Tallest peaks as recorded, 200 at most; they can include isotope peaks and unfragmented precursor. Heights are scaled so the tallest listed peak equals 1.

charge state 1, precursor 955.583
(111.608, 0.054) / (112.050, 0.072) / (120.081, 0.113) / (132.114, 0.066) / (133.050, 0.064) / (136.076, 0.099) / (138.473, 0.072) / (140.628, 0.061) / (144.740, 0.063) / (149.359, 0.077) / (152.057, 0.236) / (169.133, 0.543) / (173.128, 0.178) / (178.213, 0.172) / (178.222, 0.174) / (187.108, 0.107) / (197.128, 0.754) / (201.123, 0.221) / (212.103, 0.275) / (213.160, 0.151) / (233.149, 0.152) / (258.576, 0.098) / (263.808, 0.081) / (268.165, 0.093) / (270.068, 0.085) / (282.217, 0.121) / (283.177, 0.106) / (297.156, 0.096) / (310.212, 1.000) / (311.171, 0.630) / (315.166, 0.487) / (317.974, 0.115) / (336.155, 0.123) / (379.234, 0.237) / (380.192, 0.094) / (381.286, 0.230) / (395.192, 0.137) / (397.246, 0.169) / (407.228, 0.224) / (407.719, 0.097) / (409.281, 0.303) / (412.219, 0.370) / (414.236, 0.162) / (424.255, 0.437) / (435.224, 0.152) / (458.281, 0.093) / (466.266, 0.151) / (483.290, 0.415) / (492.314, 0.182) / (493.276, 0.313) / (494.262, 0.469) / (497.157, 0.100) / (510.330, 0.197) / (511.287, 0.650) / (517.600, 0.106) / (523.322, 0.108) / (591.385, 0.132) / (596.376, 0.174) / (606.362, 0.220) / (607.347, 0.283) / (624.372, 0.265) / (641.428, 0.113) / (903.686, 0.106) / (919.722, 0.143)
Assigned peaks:
mz,ion
233.149,y2
641.428,y6
201.123,b2
315.166,b3
412.219,b4
511.287,b5
624.372,b6
395.192,b4-17
493.276,b5-18
494.262,b5-17
606.362,b6-18
607.347,b6-17
173.128,a2
483.290,a5
596.376,a6
310.212,int(PVI)
311.171,int(NPV)
409.281,int(PVIV)
424.255,int(LNPV)
510.330,int(PVIVT)
Top candidate: SLNPVIVTL (99%)
Monoisotopic mass: 954.5750 Da
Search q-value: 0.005
Protein: Fibrocystin (PKHD1, P08F94)
Protein's organism: Homo sapiens

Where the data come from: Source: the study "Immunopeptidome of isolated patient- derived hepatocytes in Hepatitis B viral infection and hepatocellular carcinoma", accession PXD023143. Taxonomy: Homo sapiens. Sample conditions: extract: HLA-I bound peptides (immunoprecipitation). A protease was not used on the sample before the peptides were measured. Data were collected with HCD fragmentation on Orbitrap Fusion Lumos.